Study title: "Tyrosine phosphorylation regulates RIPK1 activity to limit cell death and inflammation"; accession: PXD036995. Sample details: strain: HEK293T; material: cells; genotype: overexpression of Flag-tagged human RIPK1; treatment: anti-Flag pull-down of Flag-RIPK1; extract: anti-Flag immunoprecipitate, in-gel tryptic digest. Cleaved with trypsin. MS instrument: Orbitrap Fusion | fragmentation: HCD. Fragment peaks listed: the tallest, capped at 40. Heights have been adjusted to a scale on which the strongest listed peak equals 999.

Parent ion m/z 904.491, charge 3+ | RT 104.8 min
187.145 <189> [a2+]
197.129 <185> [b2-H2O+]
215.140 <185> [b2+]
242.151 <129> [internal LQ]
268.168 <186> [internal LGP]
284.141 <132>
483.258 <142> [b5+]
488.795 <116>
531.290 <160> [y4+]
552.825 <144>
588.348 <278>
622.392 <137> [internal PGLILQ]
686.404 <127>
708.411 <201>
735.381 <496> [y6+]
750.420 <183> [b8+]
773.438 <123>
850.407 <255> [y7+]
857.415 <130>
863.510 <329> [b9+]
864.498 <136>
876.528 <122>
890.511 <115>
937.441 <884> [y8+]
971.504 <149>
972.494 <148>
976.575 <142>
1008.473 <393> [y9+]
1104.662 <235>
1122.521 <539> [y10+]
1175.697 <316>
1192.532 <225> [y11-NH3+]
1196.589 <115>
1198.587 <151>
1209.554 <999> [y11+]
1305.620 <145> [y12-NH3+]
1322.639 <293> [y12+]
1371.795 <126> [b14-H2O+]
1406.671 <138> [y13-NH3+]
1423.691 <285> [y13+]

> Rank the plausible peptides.
1. TLGPNPGLILQALTLSNASDGFNLER (secure)

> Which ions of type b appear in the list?
b2, b5, b8 and b9.

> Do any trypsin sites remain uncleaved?
Missed sites: 0.

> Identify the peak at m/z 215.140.
The signal at m/z 215.140 is annotated b2+: the first 2 residues (TL), charge 1+.

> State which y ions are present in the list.
y4, y6, y7, y8, y9, y10, y11, y12 and y13.